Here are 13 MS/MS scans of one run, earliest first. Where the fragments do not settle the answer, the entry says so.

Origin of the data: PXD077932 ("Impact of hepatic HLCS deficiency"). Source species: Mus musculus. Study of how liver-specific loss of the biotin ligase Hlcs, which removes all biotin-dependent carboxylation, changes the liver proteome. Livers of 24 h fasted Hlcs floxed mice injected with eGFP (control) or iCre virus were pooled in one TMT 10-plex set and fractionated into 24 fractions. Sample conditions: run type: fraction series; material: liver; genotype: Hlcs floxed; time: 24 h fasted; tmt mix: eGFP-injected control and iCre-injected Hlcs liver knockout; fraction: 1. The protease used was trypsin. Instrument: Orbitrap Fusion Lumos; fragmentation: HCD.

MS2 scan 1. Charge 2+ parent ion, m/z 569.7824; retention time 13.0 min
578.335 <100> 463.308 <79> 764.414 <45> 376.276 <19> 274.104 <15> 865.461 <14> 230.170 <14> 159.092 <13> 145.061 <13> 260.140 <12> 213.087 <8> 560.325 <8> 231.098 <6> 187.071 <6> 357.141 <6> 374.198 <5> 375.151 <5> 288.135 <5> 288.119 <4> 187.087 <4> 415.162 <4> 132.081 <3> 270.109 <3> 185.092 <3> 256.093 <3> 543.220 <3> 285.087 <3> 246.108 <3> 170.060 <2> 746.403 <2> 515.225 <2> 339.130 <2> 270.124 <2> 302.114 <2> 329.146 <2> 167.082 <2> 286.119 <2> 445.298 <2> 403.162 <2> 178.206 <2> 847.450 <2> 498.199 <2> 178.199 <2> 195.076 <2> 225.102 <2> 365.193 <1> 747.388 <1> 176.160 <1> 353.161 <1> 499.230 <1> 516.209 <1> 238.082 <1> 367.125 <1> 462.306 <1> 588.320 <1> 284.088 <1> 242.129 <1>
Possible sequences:
- SGETWDSK(tmt) 0.99
Mods: a TMT 6/10/11-plex tag on K8
Chemical formula: C46[13C]4H76N11[15N]O18
Calculated mass: 1137.5505 Da
Precursor error: -0.2 ppm
Intensity explained: 89%
Annotated peaks: 145.061 [b2], 159.092 [Imm-W], 187.071 [internal-GE], 213.087 [internal-ET-H2O], 230.170 [intact tag], 231.098 [internal-ET], 246.108 [a3], 256.093 [b3-H2O], 260.140 [internal-TW-CO], 270.109 [internal-GET-H2O], 270.124 [internal-TW-H2O], 274.104 [b3], 288.119 [internal-GET], 288.135 [internal-TW], 302.114 [internal-WD], 357.141 [b4-H2O], 374.198 [y4-NH3(2+)], 375.151 [b4], 376.276 [y1], 403.162 [internal-TWD], 445.298 [y2-H2O], 463.308 [y2], 543.220 [b5-H2O], 560.325 [y3-H2O], 578.335 [y3], 746.403 [y4-H2O], 747.388 [y4-NH3], 764.414 [y4], 847.450 [y5-H2O], 865.461 [y5]

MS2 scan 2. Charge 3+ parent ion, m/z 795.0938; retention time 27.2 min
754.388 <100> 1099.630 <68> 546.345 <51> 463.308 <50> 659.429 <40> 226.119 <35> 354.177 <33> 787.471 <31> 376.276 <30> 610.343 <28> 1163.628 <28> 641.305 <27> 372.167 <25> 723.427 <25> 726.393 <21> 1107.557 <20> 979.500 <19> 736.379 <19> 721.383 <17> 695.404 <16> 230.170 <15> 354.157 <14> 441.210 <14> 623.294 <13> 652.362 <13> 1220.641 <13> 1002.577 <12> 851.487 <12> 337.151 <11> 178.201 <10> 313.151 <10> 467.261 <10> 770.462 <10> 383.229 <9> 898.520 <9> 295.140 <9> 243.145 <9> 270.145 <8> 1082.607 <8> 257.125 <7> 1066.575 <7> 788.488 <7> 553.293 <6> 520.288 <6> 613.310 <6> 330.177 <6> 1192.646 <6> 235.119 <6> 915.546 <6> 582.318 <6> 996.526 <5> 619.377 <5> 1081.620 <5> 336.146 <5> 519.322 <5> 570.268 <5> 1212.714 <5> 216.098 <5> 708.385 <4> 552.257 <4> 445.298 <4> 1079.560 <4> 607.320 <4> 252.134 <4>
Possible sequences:
- FSHPTALPQQLPSQQLM(ox)SK(tmt) 0.99
Mods: oxidation on M17 and a TMT 6/10/11-plex tag on K19
Chemical formula: C103[13C]4H172N27[15N]O31S
Calculated mass: 2382.2569 Da
Precursor error: +1.1 ppm
Intensity explained: 81%
Annotated peaks: 216.098 [internal-SQ], 226.119 [internal-PQ], 230.170 [intact tag], 235.119 [internal-HP], 252.134 [internal-PTA-H2O], 257.125 [internal-QQ], 270.145 [internal-PTA], 295.140 [internal-PSQ-H2O], 313.151 [internal-PSQ], 354.157 [b3-H2O], 354.177 [internal-PQQ], 372.167 [b3], 376.276 [y1], 383.229 [internal-PTAL], 441.210 [internal-PSQQ], 445.298 [y2-H2O], 463.308 [y2], 467.261 [internal-LPQQ], 546.345 [y3-CH4SO], 552.257 [b5-H2O], 570.268 [b5], 582.318 [y8(2+)], 610.343 [y3], 613.310 [a6], 623.294 [b6-H2O], 641.305 [b6], 659.429 [y4-CH4SO], 723.427 [y4], 726.393 [a7], 736.379 [b7-H2O], 754.388 [b7], 851.487 [y5], 915.546 [y6-CH4SO], 979.500 [b9], 1002.577 [y7-CH4SO], 1066.575 [y7], 1079.560 [a10], 1099.630 [y8-CH4SO], 1107.557 [b10], 1163.628 [y8], 1192.646 [a11], 1212.714 [y9-CH4SO], 1220.641 [b11]

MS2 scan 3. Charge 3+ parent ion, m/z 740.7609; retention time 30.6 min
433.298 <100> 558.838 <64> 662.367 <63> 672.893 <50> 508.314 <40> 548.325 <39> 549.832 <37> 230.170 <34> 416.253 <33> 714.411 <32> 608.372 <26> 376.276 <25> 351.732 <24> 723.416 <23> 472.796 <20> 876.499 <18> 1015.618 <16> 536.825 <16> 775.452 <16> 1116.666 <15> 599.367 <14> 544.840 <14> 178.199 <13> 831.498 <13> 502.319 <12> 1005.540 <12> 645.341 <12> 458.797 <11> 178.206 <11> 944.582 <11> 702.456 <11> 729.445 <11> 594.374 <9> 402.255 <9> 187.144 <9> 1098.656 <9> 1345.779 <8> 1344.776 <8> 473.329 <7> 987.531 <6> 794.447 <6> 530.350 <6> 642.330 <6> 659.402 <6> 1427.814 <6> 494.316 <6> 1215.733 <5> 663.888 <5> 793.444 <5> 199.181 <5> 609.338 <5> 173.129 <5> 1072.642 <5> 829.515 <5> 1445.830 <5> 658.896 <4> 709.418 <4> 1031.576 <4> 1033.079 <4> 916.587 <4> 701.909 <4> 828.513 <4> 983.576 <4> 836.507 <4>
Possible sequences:
- (tmt)-K(tmt)DEIATVETINN(deam)GK(tmt) 0.99
Mods: a TMT 6/10/11-plex tag on the N-terminus, a TMT 6/10/11-plex tag on K1, deamidation on N12 and a TMT 6/10/11-plex tag on K14
Chemical formula: C88[13C]12H169N20[15N]3O32
Calculated mass: 2219.2618 Da
Precursor error: -0.4 ppm
Intensity explained: 79%
Annotated peaks: 230.170 [intact tag], 351.732 [b2(2+)], 376.276 [y1], 416.253 [b3(2+)], 433.298 [y2], 472.796 [b4(2+)], 508.314 [b5(2+)], 548.325 [y3], 549.832 [b6-H2O(2+)], 558.838 [b6(2+)], 599.367 [b7-H2O(2+)], 608.372 [b7(2+)], 645.341 [y4-NH3], 662.367 [y4], 663.888 [b8-H2O(2+)], 672.893 [b8(2+)], 702.456 [b2], 714.411 [b9-H2O(2+)], 723.416 [b9(2+)], 775.452 [y5], 831.498 [b3], 876.499 [y6], 916.587 [a4], 944.582 [b4], 987.531 [y7-H2O], 1005.540 [y7], 1015.618 [b5], 1098.656 [b6-H2O], 1116.666 [b6], 1215.733 [b7], 1344.776 [b8], 1345.779 [b8+i], 1427.814 [b9-H2O], 1445.830 [b9]

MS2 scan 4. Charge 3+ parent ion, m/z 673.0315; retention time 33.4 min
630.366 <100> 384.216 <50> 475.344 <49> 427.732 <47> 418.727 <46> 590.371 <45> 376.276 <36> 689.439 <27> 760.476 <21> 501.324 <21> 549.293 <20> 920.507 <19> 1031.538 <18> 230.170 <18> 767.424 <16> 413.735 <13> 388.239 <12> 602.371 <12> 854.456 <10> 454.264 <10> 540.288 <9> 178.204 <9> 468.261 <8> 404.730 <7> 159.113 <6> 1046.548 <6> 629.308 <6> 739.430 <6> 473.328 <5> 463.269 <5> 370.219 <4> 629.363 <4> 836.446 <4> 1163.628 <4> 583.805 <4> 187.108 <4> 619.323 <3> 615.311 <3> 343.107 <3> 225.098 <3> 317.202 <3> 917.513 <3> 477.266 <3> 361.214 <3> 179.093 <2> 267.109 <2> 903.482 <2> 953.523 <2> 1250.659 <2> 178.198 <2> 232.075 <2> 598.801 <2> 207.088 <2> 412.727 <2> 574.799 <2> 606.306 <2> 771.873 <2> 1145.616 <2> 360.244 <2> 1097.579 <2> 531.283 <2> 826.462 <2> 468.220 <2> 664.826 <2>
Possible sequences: none found

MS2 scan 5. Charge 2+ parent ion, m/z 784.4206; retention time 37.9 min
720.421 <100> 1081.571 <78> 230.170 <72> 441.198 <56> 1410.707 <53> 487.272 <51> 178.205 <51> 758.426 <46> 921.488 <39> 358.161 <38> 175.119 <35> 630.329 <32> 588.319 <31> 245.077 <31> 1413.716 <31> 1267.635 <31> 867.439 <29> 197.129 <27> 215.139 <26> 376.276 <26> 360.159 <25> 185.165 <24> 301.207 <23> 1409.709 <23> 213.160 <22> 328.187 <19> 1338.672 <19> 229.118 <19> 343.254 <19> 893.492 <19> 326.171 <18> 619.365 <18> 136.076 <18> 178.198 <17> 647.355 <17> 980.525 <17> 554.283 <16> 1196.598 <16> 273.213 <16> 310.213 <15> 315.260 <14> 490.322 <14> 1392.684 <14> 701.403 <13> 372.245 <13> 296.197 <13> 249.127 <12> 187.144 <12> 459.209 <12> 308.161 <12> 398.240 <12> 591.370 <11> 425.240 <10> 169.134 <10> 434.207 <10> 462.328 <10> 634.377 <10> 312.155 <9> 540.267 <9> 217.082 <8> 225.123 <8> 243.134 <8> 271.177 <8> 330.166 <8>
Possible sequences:
- (tmt)-AADTIGYPVM(diox)IR 0.90
Mods: a TMT 6/10/11-plex tag on the N-terminus and dioxidation on M10
Chemical formula: C66[13C]4H115N16[15N]O21S
Calculated mass: 1566.8279 Da
Precursor error: -0.8 ppm
Intensity explained: 43%
Annotated peaks: 136.076 [Imm-Y], 175.119 [y1], 230.170 [intact tag], 271.177 [y2-NH3], 273.213 [a1], 301.207 [b1], 312.155 [internal-DTI-H2O], 330.166 [internal-DTI], 360.159 [internal-PVM(diox)], 372.245 [b2], 434.207 [y3-NH3], 487.272 [b3], 588.319 [b4], 630.329 [y5-NH3], 647.355 [y5], 701.403 [b5], 758.426 [b6], 867.439 [y7], 893.492 [a7], 921.488 [b7], 980.525 [y8], 1081.571 [y9], 1196.598 [y10], 1267.635 [y11]

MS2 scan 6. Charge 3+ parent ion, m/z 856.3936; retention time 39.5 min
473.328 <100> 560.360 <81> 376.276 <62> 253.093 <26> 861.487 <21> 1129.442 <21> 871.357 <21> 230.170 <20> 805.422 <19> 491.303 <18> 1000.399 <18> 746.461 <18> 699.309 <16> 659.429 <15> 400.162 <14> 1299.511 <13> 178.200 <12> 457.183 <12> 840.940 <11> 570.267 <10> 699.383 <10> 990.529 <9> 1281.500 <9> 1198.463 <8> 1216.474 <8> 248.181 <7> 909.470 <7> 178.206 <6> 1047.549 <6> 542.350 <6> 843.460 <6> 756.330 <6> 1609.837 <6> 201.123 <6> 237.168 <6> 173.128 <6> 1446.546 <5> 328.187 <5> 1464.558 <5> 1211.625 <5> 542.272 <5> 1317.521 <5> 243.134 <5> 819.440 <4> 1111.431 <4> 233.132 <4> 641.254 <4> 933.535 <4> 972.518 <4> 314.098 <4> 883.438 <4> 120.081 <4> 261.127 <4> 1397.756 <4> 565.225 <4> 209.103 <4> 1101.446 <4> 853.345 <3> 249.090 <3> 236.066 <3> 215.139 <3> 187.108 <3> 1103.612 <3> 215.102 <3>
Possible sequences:
- DHFGLEGDEESTM(ox)LEDSVSPK(tmt) 0.99
Mods: oxidation on M13 and a TMT 6/10/11-plex tag on K21
Chemical formula: C105[13C]4H168N25[15N]O43S
Calculated mass: 2566.1584 Da
Precursor error: +0.2 ppm
Intensity explained: 77%
Annotated peaks: 120.081 [Imm-F], 187.108 [internal-SV], 215.139 [internal-LE-CO], 230.170 [intact tag], 233.132 [internal-M(ox)L-CO], 237.168 [y2(2+)], 243.134 [internal-LE], 249.090 [internal-TM(ox)], 253.093 [b2], 261.127 [internal-M(ox)L], 376.276 [y1], 400.162 [b3], 457.183 [b4], 473.328 [y2], 542.272 [a5], 542.350 [y3-H2O], 560.360 [y3], 565.225 [b10(2+)], 570.267 [b5], 659.429 [y4], 699.309 [b6], 746.461 [y5], 756.330 [b7], 853.345 [b8-H2O], 861.487 [y6], 871.357 [b8], 972.518 [y7-H2O], 990.529 [y7], 1000.399 [b9], 1101.446 [a10], 1103.612 [y8], 1111.431 [b10-H2O], 1129.442 [b10], 1198.463 [b11-H2O], 1216.474 [b11], 1299.511 [b12-H2O], 1317.521 [b12], 1446.546 [b13-H2O], 1464.558 [b13]

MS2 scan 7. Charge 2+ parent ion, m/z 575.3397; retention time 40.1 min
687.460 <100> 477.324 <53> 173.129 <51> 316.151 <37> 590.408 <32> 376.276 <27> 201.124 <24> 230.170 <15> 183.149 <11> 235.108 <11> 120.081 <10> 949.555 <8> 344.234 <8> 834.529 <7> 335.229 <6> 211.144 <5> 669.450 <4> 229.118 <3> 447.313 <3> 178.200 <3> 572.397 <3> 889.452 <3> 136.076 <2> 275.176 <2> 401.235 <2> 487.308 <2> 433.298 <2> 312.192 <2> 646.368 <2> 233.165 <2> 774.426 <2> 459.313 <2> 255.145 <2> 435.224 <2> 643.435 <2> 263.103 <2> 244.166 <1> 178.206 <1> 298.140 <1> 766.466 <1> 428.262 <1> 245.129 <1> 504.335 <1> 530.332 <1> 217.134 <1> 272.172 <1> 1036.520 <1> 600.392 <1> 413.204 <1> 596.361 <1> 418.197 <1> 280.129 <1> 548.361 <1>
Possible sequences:
- SIDFPLTK(tmt) 0.99
Mods: a TMT 6/10/11-plex tag on K8
Chemical formula: C51[13C]4H89N10[15N]O15
Calculated mass: 1148.6644 Da
Precursor error: +0.4 ppm
Intensity explained: 90%
Annotated peaks: 120.081 [Imm-F], 173.129 [a2], 183.149 [internal-PL-CO], 201.124 [b2], 211.144 [internal-PL], 217.134 [internal-FP-CO], 229.118 [internal-ID], 230.170 [intact tag], 235.108 [internal-DF-CO], 245.129 [internal-FP], 263.103 [internal-DF], 298.140 [b3-H2O], 312.192 [internal-PLT], 316.151 [b3], 335.229 [y4-H2O(2+)], 344.234 [y4(2+)], 376.276 [y1], 459.313 [y2-H2O], 477.324 [y2], 572.397 [y3-H2O], 590.408 [y3], 669.450 [y4-H2O], 687.460 [y4], 834.529 [y5], 949.555 [y6]

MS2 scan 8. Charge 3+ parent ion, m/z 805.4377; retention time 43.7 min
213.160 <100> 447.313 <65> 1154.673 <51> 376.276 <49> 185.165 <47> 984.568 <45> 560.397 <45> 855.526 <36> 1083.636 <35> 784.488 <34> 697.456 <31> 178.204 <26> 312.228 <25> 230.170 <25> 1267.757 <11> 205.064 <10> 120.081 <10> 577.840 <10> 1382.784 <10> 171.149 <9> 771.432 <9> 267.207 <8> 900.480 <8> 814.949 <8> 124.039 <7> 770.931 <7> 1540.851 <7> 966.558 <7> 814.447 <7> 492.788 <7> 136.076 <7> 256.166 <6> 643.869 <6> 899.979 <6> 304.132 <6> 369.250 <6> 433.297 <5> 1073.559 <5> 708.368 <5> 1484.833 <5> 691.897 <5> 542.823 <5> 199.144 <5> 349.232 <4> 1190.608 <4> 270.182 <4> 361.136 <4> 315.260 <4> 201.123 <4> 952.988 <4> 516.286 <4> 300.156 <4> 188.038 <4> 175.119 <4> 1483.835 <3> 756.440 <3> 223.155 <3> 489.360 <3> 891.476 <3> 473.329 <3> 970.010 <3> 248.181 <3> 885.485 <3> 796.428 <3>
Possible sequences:
- (tmt)-VVGMGNSGTDIAVEASHLAK(tmt) 0.90
Mods: a TMT 6/10/11-plex tag on the N-terminus and a TMT 6/10/11-plex tag on K20
Chemical formula: C98[13C]8H178N26[15N]2O33S
Calculated mass: 2413.3041 Da
Precursor error: -5.3 ppm
Intensity explained: 60%
Annotated peaks: 230.170 [intact tag], 300.156 [internal-DIA], 349.232 [y4(2+)], 361.136 [internal-SGTD], 376.276 [y1], 447.313 [y2], 492.788 [y7(2+)], 560.397 [y3], 577.840 [y9(2+)], 691.897 [y11(2+)], 697.456 [y4], 770.931 [y13(2+)], 771.432 [y13(2+)+i], 784.488 [y5], 814.447 [y14(2+)], 814.949 [y14(2+)+i], 855.526 [y6], 899.979 [y16(2+)], 900.480 [y16(2+)+i], 966.558 [y7-H2O], 984.568 [y7], 1083.636 [y8], 1154.673 [y9], 1267.757 [y10], 1382.784 [y11], 1483.835 [y12], 1484.833 [y12+i], 1540.851 [y13]

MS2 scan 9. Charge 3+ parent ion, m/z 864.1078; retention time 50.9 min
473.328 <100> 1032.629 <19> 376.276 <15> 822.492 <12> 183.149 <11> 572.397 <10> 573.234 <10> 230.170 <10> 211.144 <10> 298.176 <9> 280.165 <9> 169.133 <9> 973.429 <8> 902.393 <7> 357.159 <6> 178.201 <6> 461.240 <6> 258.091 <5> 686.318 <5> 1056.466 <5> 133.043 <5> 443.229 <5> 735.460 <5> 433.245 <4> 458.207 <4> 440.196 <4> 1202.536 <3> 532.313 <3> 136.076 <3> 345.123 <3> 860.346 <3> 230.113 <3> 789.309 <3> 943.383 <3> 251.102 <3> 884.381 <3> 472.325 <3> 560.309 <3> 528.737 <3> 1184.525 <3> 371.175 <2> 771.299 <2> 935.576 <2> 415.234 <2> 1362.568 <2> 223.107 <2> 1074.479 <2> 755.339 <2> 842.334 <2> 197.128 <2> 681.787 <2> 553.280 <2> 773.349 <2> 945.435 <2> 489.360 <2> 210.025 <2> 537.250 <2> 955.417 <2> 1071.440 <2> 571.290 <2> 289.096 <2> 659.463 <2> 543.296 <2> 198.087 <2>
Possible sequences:
- LPC(cam)SLDSEATQC(cam)PVPLSYVPK(tmt) 0.99
Mods: carbamidomethylation on C3, carbamidomethylation on C12 and a TMT 6/10/11-plex tag on K21
Chemical formula: C111[13C]4H185N26[15N]O36S2
Calculated mass: 2589.3022 Da
Precursor error: -0.2 ppm
Intensity explained: 87%
Annotated peaks: 133.043 [Imm-C(cam)], 136.076 [Imm-Y], 169.133 [internal-PV-CO], 183.149 [a2], 197.128 [internal-PV], 211.144 [b2], 223.107 [internal-SY-CO], 230.113 [internal-TQ], 230.170 [intact tag], 251.102 [internal-SY], 258.091 [internal-PC(cam)], 280.165 [internal-PLS-H2O], 289.096 [internal-QC(cam)], 298.176 [internal-PLS], 345.123 [internal-PC(cam)S], 357.159 [internal-C(cam)PV], 371.175 [b3], 376.276 [y1], 440.196 [b4-H2O], 458.207 [b4], 461.240 [internal-PLSY], 473.328 [y2], 543.296 [a5], 553.280 [b5-H2O], 560.309 [internal-PLSYV], 571.290 [b5], 572.397 [y3], 573.234 [internal-PC(cam)SLD], 686.318 [b6], 735.460 [y4], 755.339 [b7-H2O], 773.349 [b7], 822.492 [y5], 884.381 [b8-H2O], 902.393 [b8], 935.576 [y6], 945.435 [a9], 955.417 [b9-H2O], 973.429 [b9], 1032.629 [y7], 1056.466 [b10-H2O], 1074.479 [b10], 1184.525 [b11-H2O], 1202.536 [b11], 1362.568 [b12]

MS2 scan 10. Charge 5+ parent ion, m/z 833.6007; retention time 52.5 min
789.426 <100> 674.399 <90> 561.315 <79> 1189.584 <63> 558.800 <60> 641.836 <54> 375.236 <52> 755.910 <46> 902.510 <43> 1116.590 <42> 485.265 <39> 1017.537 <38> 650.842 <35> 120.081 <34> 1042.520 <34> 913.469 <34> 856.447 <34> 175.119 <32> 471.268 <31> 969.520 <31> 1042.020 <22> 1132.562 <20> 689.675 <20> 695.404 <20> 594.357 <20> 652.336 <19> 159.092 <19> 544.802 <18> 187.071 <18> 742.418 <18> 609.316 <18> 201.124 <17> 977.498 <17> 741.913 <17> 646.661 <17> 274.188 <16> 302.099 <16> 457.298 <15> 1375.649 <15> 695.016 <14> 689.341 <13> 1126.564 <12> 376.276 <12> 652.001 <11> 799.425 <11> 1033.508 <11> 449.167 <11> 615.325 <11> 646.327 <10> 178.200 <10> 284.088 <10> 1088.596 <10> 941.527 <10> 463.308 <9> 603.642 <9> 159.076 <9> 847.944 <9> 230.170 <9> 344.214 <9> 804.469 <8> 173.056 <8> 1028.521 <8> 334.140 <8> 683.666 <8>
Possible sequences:
- (tmt)-NLHTHHFPSPLSNNQEVSAFGEDGEGDDLDLWTVR isolated at M+1 0.99
Mods: a TMT 6/10/11-plex tag on the N-terminus
Chemical formula: C179[13C]4H269N50[15N]O61
Calculated mass: 4161.9620 Da
Intensity explained: 85%
Annotated peaks: 120.081 [Imm-F], 159.076 [internal-SA], 159.092 [Imm-W], 173.056 [internal-DG], 175.119 [y1], 187.071 [internal-GE], 201.124 [internal-LS], 230.170 [intact tag], 274.188 [y2], 284.088 [internal-GED-H2O], 302.099 [internal-GED], 334.140 [internal-FGE], 344.214 [b1], 375.236 [y3], 449.167 [internal-FGED], 457.298 [b2], 485.265 [b6(2+)], 558.800 [b7(2+)], 561.315 [y4], 594.357 [b3], 609.316 [b14(3+)], 641.836 [b9-H2O(2+)], 650.842 [b9(2+)], 652.001 [b15(3+)], 652.336 [b15(3+)+i], 674.399 [y5], 695.016 [b16(3+)], 695.404 [b4], 755.910 [b11(2+)], 789.426 [y6], 799.425 [b12(2+)], 856.447 [b13(2+)], 902.510 [y7], 913.469 [b14(2+)], 941.527 [a6], 969.520 [b6], 977.498 [b15(2+)], 1017.537 [y8], 1033.508 [b16-NH3(2+)], 1042.020 [b16(2+)], 1042.520 [b16(2+)+i], 1088.596 [a7], 1116.590 [b7], 1126.564 [b18-NH3(2+)], 1132.562 [y9], 1189.584 [y10], 1375.649 [y12]

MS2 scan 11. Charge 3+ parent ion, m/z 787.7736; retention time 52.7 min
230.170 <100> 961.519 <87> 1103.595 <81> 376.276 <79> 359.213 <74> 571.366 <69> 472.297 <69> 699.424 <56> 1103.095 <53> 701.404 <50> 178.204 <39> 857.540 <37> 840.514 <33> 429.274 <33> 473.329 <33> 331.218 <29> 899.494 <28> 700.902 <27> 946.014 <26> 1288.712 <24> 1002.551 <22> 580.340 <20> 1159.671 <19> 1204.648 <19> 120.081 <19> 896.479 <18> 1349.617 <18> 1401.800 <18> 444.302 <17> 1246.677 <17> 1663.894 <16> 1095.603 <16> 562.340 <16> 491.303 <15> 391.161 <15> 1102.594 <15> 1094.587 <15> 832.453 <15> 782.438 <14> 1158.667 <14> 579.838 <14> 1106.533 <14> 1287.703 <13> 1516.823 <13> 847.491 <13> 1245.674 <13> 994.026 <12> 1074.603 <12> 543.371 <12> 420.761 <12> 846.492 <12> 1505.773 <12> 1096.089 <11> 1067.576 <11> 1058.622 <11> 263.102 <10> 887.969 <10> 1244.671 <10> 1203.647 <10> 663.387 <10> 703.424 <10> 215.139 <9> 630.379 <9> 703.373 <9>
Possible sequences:
- (tmt)-ELVQFDIETAEPLRDK(tmt) 0.99
Mods: a TMT 6/10/11-plex tag on the N-terminus and a TMT 6/10/11-plex tag on K16
Chemical formula: C100[13C]8H175N23[15N]2O33
Calculated mass: 2360.2993 Da
Precursor error: -0.1 ppm
Intensity explained: 56%
Annotated peaks: 120.081 [Imm-F], 230.170 [intact tag], 263.102 [internal-FD], 331.218 [a1], 359.213 [b1], 376.276 [y1], 391.161 [internal-QFD], 420.761 [y5-NH3(2+)], 429.274 [y5(2+)], 444.302 [a2], 472.297 [b2], 491.303 [y2], 543.371 [a3], 571.366 [b3], 579.838 [y8(2+)], 580.340 [y8(2+)+i], 630.379 [y3-NH3], 699.424 [b4], 700.902 [y10(2+)], 840.514 [y5-NH3], 846.492 [b5], 857.540 [y5], 961.519 [b6], 1074.603 [b7], 1158.667 [y8], 1159.671 [y8+i], 1203.647 [b8], 1287.703 [y9]

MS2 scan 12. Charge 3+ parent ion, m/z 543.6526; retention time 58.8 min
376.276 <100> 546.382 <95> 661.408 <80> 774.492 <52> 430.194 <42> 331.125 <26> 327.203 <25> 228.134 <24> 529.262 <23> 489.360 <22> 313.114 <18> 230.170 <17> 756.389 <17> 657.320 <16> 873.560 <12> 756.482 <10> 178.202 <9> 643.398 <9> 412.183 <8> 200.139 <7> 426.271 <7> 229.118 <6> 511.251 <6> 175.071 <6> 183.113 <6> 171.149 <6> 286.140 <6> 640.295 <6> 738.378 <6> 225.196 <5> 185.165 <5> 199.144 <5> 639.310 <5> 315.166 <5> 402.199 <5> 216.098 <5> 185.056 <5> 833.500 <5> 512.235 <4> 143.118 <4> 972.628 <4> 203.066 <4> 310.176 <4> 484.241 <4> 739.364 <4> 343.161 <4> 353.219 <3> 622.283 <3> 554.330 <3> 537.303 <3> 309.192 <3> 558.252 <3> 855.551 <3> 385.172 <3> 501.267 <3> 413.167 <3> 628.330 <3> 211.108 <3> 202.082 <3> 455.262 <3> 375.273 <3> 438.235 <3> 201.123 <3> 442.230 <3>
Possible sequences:
- DSQVVQVVLDGLK(tmt) 0.99
Mods: a TMT 6/10/11-plex tag on K13
Chemical formula: C69[13C]4H126N17[15N]O23
Calculated mass: 1627.9348 Da
Precursor error: +0.7 ppm
Intensity explained: 89%
Annotated peaks: 171.149 [internal-VV-CO], 175.071 [a2], 185.056 [b2-H2O], 199.144 [internal-VV], 200.139 [internal-QV-CO], 201.123 [internal-LD-CO], 203.066 [b2], 216.098 [internal-SQ], 228.134 [internal-QV], 229.118 [internal-LD], 230.170 [intact tag], 286.140 [internal-LDG], 313.114 [b3-H2O], 315.166 [internal-SQV], 327.203 [internal-QVV], 331.125 [b3], 376.276 [y1], 402.199 [a4], 412.183 [b4-H2O], 413.167 [b4-NH3], 426.271 [internal-VVQV], 430.194 [b4], 455.262 [internal-QVVQ], 489.360 [y2], 501.267 [a5], 511.251 [b5-H2O], 512.235 [b5-NH3], 529.262 [b5], 546.382 [y3], 639.310 [b6-H2O], 640.295 [b6-NH3], 643.398 [y4-H2O], 657.320 [b6], 661.408 [y4], 738.378 [b7-H2O], 739.364 [b7-NH3], 756.389 [b7], 756.482 [y5-H2O], 774.492 [y5], 855.551 [y6-H2O], 873.560 [y6], 972.628 [y7]

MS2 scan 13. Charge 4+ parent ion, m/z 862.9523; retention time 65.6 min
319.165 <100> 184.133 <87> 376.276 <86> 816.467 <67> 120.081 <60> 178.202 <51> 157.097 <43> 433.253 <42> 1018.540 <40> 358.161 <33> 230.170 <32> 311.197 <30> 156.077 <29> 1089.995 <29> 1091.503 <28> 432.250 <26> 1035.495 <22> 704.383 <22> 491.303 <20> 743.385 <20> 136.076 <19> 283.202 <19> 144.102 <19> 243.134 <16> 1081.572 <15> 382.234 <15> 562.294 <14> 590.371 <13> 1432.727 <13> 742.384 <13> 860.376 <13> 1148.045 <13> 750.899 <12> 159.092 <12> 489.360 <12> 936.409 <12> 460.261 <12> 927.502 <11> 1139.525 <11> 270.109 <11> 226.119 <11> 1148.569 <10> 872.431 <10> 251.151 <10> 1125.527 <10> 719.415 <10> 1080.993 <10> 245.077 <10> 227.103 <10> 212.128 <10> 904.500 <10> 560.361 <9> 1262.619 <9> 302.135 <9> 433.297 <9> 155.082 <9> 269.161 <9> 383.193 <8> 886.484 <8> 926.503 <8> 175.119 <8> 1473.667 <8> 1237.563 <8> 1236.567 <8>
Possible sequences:
- (tmt)-ETPFLSNPGTNLVFEDEISALQPEVDK(tmt) isolated at M+1 0.75
- (tmt)-ETPFLSNPGTN(deam)LVFEDEISALQPEVDK(tmt) 0.10
- (tmt)-ETPFLSNPGTNLVFEDEISALQ(deam)PEVDK(tmt) 0.05
Annotated peaks, taking the likeliest candidate: 120.081 [Imm-F], 230.170 [intact tag], 358.161 [internal-DEI], 376.276 [y1], 460.261 [b2], 491.303 [y2], 590.371 [y3], 704.383 [b4], 719.415 [y4], 816.467 [y5], 886.484 [b6-H2O], 904.500 [b6], 927.502 [y6-NH3], 1018.540 [b7]